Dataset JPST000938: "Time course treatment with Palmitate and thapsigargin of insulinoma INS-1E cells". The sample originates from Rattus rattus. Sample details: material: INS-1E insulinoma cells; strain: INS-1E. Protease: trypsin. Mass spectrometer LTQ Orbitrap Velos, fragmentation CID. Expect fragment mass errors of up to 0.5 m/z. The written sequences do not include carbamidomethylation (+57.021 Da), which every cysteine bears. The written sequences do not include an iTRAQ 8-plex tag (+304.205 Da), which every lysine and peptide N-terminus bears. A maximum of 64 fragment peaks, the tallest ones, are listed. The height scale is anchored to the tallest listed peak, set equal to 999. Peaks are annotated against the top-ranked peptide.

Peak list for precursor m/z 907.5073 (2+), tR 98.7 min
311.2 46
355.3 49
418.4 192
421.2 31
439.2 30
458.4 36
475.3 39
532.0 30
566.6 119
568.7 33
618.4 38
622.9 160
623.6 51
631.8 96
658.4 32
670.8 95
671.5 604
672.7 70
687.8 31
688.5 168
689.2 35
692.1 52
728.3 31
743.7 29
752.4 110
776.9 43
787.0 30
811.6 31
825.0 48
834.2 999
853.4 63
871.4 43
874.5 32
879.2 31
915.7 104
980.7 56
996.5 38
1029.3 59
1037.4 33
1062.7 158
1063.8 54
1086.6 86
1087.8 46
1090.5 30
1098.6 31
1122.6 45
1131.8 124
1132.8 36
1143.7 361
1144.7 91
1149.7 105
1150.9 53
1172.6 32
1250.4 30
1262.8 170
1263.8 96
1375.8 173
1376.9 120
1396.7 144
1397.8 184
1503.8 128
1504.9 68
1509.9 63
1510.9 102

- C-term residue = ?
  E, that is, glutamate.

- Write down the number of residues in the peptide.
  13 residues in total.

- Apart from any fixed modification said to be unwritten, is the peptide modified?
  The answer is no.

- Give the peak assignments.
  311.2 [y2 +YE], 439.2 [y3 +Q], 752.4 [y6 +SLL], 1143.7 [y9 +PFF], 1396.7 [y12 +GPV], 418.4 [b1 +L], 475.3 [b2 +G], 671.5 [b4 +PV], 915.7 [b6 +PF], 1062.7 [b7 +F], 1149.7 [b8 +S], 1262.8 [b9 +L], 1375.8 [b10 +L], 1503.8 [b11 +Q], 421.2 [y3-H2O], 1131.8 [b8-H2O], 672.7 [b4 isotope], 1063.8 [b7 isotope], 1132.8 [b8-H2O isotope], 1144.7 [y9 isotope], 1150.9 [b8 isotope], 1263.8 [b9 isotope], 1376.9 [b10 isotope], 1504.9 [b11 isotope]

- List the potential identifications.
  LGPVPFFSLLQYE (very high, 99%)